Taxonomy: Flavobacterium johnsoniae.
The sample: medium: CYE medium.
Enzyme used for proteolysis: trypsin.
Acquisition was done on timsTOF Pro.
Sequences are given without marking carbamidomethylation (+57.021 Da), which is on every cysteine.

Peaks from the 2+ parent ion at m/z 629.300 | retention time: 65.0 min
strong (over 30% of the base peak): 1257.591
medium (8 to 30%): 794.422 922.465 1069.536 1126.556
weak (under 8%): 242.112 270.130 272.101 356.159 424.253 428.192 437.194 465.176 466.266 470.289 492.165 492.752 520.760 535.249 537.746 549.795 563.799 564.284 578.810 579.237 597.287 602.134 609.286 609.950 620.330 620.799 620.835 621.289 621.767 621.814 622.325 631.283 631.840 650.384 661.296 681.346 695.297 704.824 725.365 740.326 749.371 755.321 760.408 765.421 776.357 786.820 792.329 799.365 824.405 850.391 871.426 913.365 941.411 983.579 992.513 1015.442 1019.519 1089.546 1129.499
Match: MGFEIDRFDK (prob. 70%)
Observed mass: 1256.585 Da
Annotation: 922.465 -> y7; 1069.536 -> y8; 1126.556 -> y9; 465.176 -> b4; 1257.591 -> precursor